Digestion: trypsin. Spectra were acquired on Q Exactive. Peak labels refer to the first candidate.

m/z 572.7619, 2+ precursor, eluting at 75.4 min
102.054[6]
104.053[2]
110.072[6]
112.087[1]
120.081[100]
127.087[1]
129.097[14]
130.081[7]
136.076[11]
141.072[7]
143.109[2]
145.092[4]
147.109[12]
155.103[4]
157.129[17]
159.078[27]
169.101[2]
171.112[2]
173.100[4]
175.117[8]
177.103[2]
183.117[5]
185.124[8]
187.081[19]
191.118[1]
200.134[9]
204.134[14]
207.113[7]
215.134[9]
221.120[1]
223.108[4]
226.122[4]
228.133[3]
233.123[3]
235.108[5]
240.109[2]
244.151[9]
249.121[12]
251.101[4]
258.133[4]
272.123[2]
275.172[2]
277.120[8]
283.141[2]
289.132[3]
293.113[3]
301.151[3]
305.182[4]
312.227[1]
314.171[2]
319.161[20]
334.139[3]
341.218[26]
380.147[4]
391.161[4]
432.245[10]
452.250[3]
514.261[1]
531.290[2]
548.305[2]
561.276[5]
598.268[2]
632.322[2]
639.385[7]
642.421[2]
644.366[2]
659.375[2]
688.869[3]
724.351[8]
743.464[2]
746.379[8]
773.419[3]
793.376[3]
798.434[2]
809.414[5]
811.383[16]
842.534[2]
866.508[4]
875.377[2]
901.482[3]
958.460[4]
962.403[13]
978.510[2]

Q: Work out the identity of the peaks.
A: imm(E) at 102.05 | imm(F) at 120.08 | imm(Y) at 136.08 | a2 at 159.08 | y2 at 204.13 | y3-H2O at 301.15 | y3 at 319.16 | b3 at 334.14 | internal SYE at 380.15 | y4 at 432.25 | y6 at 724.35 | y7-H2O at 793.38 | y7 at 811.38 | y8 at 958.46

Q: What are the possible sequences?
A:
1. DAFSYELN(+0.98)GK, probability 0.99

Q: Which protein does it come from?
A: Uncharacterized protein (SIIL, A0A8V0Y3X9), residues 733 to 742.

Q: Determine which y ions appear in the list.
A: y2, y3, y4, y6, y7 and y8.

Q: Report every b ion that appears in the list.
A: b3.